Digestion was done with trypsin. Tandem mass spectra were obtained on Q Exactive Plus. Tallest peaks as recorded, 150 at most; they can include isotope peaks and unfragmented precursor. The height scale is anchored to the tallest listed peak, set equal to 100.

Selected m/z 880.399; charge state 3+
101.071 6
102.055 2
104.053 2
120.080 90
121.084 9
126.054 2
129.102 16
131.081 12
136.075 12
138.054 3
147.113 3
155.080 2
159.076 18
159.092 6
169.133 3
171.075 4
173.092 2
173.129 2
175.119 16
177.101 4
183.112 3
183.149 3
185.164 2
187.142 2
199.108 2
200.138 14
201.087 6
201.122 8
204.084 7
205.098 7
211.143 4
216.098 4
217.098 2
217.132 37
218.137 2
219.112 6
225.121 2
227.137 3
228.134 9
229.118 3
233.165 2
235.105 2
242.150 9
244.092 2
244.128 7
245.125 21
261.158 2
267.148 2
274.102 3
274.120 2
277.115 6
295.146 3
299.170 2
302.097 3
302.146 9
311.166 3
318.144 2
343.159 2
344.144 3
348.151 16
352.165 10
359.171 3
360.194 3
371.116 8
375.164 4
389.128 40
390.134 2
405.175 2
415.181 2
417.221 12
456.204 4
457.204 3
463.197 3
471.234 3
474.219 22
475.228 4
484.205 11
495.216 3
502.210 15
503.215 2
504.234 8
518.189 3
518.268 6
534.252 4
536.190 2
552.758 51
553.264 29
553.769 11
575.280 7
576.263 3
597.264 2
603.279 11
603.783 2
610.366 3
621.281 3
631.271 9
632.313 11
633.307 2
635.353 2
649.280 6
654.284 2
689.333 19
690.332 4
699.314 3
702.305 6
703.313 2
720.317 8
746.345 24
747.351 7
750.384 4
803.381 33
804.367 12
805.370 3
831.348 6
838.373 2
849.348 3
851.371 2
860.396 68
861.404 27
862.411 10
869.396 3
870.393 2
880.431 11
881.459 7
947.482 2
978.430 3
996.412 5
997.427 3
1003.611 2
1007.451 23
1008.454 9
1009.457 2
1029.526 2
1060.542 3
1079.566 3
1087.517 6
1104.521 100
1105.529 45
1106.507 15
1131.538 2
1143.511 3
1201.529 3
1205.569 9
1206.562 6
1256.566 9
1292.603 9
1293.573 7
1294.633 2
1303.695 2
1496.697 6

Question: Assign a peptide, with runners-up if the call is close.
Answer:
* SADDIFAEFFGFSTPFGGGGGGTGGQR	high

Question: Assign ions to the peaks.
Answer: y1 at 175.119 | y3 at 360.194 | y4 at 417.221 | y5 at 518.268 | y6 at 575.280 | y7 at 632.313 | y8 at 689.333 | y9 at 746.345 | y10 at 803.381 | y11 at 860.396 | y12 at 1007.451 | y12^2 at 504.234 | y13 at 1104.521 | y13^2 at 552.758 | y14 at 1205.569 | y14^2 at 603.279 | y15 at 1292.603 | y17 at 1496.697 | b2 at 159.076 | b3 at 274.102 | b4 at 389.128 | b5 at 502.210 | b6 at 649.280 | b7 at 720.317 | b8 at 849.348 | b9 at 996.412 | b10 at 1143.511 | b4-18 at 371.116 | b5-18 at 484.205 | b6-18 at 631.271 | b7-18 at 702.305 | b8-18 at 831.348 | b9-18 at 978.430 | a2 at 131.081 | a5 at 474.219 | a6 at 621.281 | int AE-28 at 173.092 | int FG-28 at 177.101 | int TP at 199.108 | int AE at 201.087 | int DI-28 at 201.122 | int FG at 205.098 | int GGT at 216.098 | int FS-18 at 217.098 | int PF-28 at 217.132 | int FA at 219.112 | int DI at 229.118 | int IF-28 at 233.165 | int FS at 235.105 | int PF at 245.125 | int IF at 261.158 | int ADD at 302.097 | int PFG at 302.146 | int DDI at 344.144 | int FAE at 348.151 | int FFG at 352.165 | int PFGG at 359.171 | int ADDI at 415.181 | immonium Q at 101.071 | immonium E at 102.055 | immonium F at 120.080 | immonium F iso1 at 121.084 | int PF-28 iso1 at 218.137 | b4 iso1 at 390.134 | b5 iso1 at 503.215 | y13^2 iso1 at 553.264 | y13^2 iso2 at 553.769 | y14^2 iso1 at 603.783 | y8 iso1 at 690.332 | b7-18 iso1 at 703.313 | y9 iso1 at 747.351 | y11 iso1 at 861.404 | y11 iso2 at 862.411 | y12 iso1 at 1008.454 | y12 iso2 at 1009.457 | y13 iso1 at 1105.529 | y14 iso1 at 1206.562

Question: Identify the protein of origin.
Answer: (thale cress) hypothetical protein (At4g28480, A0A178V4Q1), residues 106 to 132.